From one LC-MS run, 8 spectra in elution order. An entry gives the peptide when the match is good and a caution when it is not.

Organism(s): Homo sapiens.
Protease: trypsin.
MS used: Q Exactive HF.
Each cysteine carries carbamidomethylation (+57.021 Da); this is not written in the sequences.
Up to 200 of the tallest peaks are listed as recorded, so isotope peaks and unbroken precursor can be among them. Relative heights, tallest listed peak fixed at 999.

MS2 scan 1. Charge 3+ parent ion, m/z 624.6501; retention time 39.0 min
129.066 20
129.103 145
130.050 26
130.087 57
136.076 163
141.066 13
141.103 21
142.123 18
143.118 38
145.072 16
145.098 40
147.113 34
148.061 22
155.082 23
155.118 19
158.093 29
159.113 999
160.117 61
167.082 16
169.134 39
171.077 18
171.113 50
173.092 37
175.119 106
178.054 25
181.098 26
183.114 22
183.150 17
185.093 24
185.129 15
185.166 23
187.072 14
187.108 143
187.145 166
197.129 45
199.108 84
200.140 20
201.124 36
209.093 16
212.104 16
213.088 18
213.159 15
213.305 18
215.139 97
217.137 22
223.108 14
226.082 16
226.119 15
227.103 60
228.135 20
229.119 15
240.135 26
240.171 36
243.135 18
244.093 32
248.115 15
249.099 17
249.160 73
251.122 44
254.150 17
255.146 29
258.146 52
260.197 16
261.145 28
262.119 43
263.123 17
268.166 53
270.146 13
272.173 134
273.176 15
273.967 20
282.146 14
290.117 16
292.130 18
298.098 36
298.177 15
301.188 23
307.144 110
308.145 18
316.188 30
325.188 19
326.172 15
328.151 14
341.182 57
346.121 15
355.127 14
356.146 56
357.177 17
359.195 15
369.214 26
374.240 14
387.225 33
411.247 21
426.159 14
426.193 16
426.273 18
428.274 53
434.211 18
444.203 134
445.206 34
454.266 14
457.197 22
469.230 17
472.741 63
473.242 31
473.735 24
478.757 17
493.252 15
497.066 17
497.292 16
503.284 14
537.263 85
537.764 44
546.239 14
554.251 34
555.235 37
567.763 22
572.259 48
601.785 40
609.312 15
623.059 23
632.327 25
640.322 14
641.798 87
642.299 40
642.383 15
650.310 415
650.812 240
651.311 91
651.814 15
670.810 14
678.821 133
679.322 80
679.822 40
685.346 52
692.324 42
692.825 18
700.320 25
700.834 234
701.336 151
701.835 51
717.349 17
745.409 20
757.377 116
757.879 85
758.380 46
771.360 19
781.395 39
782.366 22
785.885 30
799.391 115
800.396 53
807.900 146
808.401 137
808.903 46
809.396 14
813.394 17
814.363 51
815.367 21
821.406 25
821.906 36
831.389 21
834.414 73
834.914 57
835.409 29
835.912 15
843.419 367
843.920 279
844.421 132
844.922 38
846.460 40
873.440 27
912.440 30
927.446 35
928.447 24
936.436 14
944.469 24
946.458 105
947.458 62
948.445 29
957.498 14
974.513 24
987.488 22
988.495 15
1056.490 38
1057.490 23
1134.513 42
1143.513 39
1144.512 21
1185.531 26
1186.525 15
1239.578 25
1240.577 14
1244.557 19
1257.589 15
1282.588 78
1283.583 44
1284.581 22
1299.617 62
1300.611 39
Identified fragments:
mz,ion
143.12,internal VA-CO
145.10,internal AT-CO
155.08,internal AT-H2O
158.09,y1-NH3
159.11,a2
160.12,a2 iso1
171.11,internal VA
173.09,internal AT
175.12,y1
181.10,internal TP-H2O
187.11,b2
187.15,internal TI-CO
197.13,internal TI-H2O
199.11,internal TP
200.14,internal LN-CO
209.09,internal PE-H2O
215.14,internal TI
227.10,internal PE
228.14,internal LN
240.14,b3-H2O
243.14,internal EL
255.15,y2-NH3
258.15,b3
272.17,y2
273.18,y2 iso1
298.18,internal TIT-H2O
316.19,internal TIT
328.15,internal TPE
341.18,b4-H2O
356.15,internal PEE
357.18,internal ELN
359.20,b4
387.23,internal ATIT
411.25,y3-NH3
428.27,y3
454.27,b5-H2O
457.20,internal TPEE
469.23,internal PEEL
472.74,y7^2
473.24,y7^2 iso1
537.26,y8^2
537.76,y8^2 iso1
601.79,y9^2
641.80,y10-NH3^2
642.30,y10-NH3^2 iso1
650.31,y10^2
650.81,y10^2 iso1
651.31,y10^2 iso2
651.81,y10^2 iso3
692.32,y11-NH3^2
692.83,y11-NH3^2 iso1
700.32,y5-NH3
700.83,y11^2
701.34,y11^2 iso1
701.84,y11^2 iso2
717.35,y5
757.38,y12^2
757.88,y12^2 iso1
758.38,y12^2 iso2
799.39,y13-NH3^2
807.90,y13^2
808.40,y13^2 iso1
808.90,y13^2 iso2
814.36,y6-NH3
815.37,y6-NH3 iso1
831.39,y6
834.41,y14-H2O^2
834.91,y14-H2O^2 iso1
835.41,y14-H2O^2 iso2
835.91,y14-H2O^2 iso3
843.42,y14^2
843.92,y14^2 iso1
844.42,y14^2 iso2
844.92,y14^2 iso3
927.45,y7-NH3
928.45,y7-NH3 iso1
944.47,y7
1056.49,y8-NH3
1057.49,y8-NH3 iso1
1185.53,y9-NH3
1186.53,y9-NH3 iso1
1282.59,y10-NH3
1283.58,y10-NH3 iso1
1284.58,y10-NH3 iso2
1299.62,y10
1300.61,y10 iso1
Candidate peptides:
1) SVATITPEELNCERPR | 99%

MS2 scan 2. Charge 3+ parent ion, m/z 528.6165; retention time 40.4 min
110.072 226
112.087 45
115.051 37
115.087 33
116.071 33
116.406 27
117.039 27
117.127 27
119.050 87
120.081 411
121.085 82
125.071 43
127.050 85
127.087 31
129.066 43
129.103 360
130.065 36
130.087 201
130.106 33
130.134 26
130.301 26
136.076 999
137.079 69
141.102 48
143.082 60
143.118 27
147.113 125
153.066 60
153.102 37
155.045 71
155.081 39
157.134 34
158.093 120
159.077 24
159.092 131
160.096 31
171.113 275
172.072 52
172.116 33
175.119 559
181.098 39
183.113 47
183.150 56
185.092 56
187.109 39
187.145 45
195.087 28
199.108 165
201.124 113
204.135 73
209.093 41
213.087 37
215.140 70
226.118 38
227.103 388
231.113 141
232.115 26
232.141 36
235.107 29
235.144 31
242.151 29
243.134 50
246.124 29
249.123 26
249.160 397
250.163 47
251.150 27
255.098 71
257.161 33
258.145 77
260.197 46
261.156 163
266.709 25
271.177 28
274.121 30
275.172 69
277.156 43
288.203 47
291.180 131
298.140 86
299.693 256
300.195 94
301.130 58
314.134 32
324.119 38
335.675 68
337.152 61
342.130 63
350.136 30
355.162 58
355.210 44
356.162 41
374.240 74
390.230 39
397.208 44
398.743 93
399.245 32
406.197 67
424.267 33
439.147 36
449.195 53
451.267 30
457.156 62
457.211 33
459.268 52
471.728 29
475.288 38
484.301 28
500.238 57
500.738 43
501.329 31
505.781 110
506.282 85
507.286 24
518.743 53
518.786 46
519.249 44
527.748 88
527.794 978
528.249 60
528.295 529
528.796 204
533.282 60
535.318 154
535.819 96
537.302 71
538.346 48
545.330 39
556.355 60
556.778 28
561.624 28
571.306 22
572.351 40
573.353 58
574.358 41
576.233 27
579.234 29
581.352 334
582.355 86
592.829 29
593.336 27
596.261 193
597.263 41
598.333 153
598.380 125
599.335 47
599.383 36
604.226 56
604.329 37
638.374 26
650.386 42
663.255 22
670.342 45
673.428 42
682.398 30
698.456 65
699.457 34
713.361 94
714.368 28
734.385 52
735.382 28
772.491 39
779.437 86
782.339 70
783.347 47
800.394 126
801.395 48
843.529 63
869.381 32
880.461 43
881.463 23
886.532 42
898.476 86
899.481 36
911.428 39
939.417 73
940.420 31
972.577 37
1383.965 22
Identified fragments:
mz,ion
129.10,y1-H2O
130.09,y1-NH3
130.11,y1-H2O iso1
147.11,y1
155.05,b2-NH3
172.07,b2
260.20,y2
535.32,y10^2
535.82,y10^2 iso1
545.33,y5
592.83,y11^2
593.34,y11^2 iso1
673.43,y6
772.49,y7
843.53,y8
911.43,b9
972.58,y9
Candidate peptides:
1) GNDIDPEAVKGEVLK | 90%

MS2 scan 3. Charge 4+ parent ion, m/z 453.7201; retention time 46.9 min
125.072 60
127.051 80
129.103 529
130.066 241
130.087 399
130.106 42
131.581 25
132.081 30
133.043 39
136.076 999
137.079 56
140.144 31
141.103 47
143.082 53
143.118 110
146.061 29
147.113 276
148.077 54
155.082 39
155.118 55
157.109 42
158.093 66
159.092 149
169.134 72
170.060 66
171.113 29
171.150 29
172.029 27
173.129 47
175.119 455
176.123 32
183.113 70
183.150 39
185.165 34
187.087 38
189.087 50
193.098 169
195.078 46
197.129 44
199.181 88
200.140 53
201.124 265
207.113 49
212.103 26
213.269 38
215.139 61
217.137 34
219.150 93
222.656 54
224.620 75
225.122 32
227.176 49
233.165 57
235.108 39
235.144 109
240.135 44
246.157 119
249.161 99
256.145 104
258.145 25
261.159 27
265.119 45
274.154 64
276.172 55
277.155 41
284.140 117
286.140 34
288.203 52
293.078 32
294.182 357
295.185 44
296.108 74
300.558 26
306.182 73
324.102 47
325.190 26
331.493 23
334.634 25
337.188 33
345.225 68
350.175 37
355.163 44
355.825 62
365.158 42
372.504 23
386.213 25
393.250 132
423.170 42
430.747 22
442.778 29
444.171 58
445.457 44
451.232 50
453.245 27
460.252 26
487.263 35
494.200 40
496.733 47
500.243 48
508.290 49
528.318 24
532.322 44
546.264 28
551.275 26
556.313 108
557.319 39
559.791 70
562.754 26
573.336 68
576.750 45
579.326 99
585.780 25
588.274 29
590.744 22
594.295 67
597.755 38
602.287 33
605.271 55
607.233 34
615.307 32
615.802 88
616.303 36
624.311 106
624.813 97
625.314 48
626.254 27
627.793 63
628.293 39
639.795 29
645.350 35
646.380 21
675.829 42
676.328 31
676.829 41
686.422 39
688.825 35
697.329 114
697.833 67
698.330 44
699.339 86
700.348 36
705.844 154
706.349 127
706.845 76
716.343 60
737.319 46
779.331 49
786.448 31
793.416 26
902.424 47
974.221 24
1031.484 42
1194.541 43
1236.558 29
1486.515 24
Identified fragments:
mz,ion
129.10,y1-H2O
130.09,y1-NH3
130.11,y1-H2O iso1
133.04,C(cam) immonium
136.08,Y immonium
137.08,Y immonium iso1
147.11,y1
159.09,W immonium
195.08,b2-NH3
197.13,y3^2
212.10,b2
276.17,y2-H2O
277.16,y2-NH3
294.18,y2
295.19,y2 iso1
334.63,b6-NH3^2
393.25,y3
423.17,internal CYV
444.17,internal PWC
487.26,internal RDSK
500.24,y7^2
556.31,y4
557.32,y4 iso1
607.23,internal PWCY
699.34,internal PDRDSK
700.35,internal PDRDSK iso1
716.34,y5
902.42,y6
Candidate peptides:
1) NPDRDSKPWCYVFK | 99%

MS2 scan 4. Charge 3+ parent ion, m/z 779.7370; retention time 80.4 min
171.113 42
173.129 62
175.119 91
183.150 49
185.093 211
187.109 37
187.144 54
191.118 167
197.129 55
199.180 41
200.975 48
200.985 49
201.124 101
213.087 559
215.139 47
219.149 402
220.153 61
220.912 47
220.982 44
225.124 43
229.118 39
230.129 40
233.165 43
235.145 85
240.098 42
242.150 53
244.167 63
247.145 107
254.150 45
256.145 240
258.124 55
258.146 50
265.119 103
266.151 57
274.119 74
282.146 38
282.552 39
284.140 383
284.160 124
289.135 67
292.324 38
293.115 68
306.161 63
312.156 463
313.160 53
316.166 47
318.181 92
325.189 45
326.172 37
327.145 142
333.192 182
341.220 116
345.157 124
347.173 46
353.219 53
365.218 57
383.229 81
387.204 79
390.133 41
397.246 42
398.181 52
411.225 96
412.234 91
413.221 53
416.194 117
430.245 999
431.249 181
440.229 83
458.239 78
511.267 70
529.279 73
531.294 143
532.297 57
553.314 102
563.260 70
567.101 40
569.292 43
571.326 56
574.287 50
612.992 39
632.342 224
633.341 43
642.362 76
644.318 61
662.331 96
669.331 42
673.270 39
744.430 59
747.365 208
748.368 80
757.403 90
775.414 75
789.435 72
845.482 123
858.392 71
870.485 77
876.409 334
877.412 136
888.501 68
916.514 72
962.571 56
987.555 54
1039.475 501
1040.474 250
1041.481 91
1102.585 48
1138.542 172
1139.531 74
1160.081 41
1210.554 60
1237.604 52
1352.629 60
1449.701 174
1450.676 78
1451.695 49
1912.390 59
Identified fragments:
mz,ion
171.11,internal VA
185.09,internal PD-CO
213.09,internal PD
219.15,a2
220.15,a2 iso1
230.13,internal WA-CO
247.15,b2
256.15,internal PW-CO
258.12,internal WA
258.15,internal VAS
265.12,internal YE-CO
266.15,y4^2
274.12,internal SW
284.14,internal PW
293.12,internal YE
312.16,internal PDV
313.16,internal PDV iso1
316.17,y2-NH3
318.18,b3
326.17,internal LPD
327.15,internal ASW-H2O
333.19,y2
345.16,internal ASW
387.20,b4-H2O
411.23,internal PDVV
412.23,y3-H2O
413.22,y3-NH3
416.19,internal ASWA
430.25,y3
431.25,y3 iso1
458.24,internal SWAL
531.29,y4
532.30,y4 iso1
574.29,internal PDVVY
632.34,y5
633.34,y5 iso1
644.32,b6-H2O
662.33,b6
747.37,y6
748.37,y6 iso1
757.40,b7-H2O
775.41,b7
858.39,y7-H2O
870.49,b8-H2O
876.41,y7
877.41,y7 iso1
888.50,b8
1039.48,y8
1040.47,y8 iso1
1041.48,y8 iso2
1138.54,y9
1237.60,y10
1352.63,y11
1449.70,y12
Candidate peptides:
1) FVASWALLPDVVYEDTTPWK | 99%

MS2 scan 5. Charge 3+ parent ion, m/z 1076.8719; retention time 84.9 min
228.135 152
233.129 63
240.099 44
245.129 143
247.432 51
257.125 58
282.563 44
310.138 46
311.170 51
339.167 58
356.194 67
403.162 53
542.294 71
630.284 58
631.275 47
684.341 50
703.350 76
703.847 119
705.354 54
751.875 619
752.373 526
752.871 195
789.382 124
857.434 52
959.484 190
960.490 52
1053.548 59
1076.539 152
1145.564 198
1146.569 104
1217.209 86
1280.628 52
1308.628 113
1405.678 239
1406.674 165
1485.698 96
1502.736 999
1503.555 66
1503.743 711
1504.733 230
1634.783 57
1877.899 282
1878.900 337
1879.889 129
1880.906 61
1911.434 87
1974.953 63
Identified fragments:
mz,ion
228.14,internal VQ
245.13,internal PF
257.13,internal QQ
356.19,internal VQQ
542.29,b5
703.35,y11^2
703.85,y11^2 iso1
705.35,b6
751.88,y12^2
752.37,y12^2 iso1
752.87,y12^2 iso2
789.38,y6
959.48,y8
960.49,y8 iso1
1145.56,y9
1146.57,y9 iso1
1308.63,y10
1405.68,y11
1406.67,y11 iso1
1485.70,y12-NH3
1502.74,y12
1503.74,y12 iso1
1877.90,y15
1878.90,y15 iso1
1879.89,y15 iso2
1880.91,y15 iso3
Candidate peptides:
1) SVVQQYLDVVGYPFMPPYWGLGFHLCR | 90%

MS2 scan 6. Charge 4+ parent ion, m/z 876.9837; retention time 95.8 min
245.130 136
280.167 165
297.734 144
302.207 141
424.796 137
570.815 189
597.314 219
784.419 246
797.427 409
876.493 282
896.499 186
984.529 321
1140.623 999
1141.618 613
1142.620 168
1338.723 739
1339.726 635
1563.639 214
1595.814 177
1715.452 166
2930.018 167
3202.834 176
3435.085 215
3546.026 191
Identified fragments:
mz,ion
245.13,internal PF
570.82,y9^2
597.31,y4
797.43,y6
896.50,y7
984.53,b10
1140.62,y9
1141.62,y9 iso1
1142.62,y9 iso2
1338.72,y11
1339.73,y11 iso1
1595.81,y13
Candidate peptides:
1) SLKGIGDEALPTVLVGVFIEQPTPFVSLFFQR | 60%
2) none of these | 40%

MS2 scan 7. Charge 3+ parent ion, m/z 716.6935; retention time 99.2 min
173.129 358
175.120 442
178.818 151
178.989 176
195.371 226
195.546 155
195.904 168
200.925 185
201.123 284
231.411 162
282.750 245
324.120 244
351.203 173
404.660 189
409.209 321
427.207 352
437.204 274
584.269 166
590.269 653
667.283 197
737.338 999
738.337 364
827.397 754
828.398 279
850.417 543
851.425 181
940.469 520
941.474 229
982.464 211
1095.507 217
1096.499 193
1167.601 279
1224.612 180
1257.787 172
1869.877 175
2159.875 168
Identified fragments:
mz,ion
175.12,y1
324.12,b3
409.21,a4
427.21,y3
437.20,b4
584.27,b5
590.27,y4
737.34,y5
738.34,y5 iso1
827.40,b7
828.40,b7 iso1
850.42,y6
851.43,y6 iso1
940.47,b8
941.47,b8 iso1
1095.51,y8
1167.60,b10
Candidate peptides:
1) (-17.03)-QPDLFKDIINMLFYHDR | 99%

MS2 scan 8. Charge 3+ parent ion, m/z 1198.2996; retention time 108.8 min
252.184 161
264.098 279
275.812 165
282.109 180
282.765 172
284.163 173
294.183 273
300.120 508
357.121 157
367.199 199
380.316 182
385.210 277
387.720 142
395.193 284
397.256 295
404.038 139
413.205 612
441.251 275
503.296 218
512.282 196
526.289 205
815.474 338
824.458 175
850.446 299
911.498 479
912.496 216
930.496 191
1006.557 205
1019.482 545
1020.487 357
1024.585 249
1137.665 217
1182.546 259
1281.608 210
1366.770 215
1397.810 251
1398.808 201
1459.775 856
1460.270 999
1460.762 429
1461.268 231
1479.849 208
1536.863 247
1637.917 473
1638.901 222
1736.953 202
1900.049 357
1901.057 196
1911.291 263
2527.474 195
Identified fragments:
mz,ion
294.18,internal PPV
300.12,b3-H2O
397.26,y3
413.21,b4-H2O
441.25,internal PPVF
512.28,y4
526.29,b5-H2O
824.46,y7
911.50,y8
912.50,y8 iso1
1006.56,y9-H2O
1024.59,y9
1137.67,y10
1366.77,y12
1459.78,y26^2
1460.27,y26^2 iso1
1460.76,y26^2 iso2
1461.27,y26^2 iso3
1479.85,y13
1536.86,y14
1637.92,y15
1900.05,y17
1901.06,y17 iso1
Candidate peptides:
1) ETSIIMPPVFTSFQDYVTGLQTLISNVVDHIK | 90%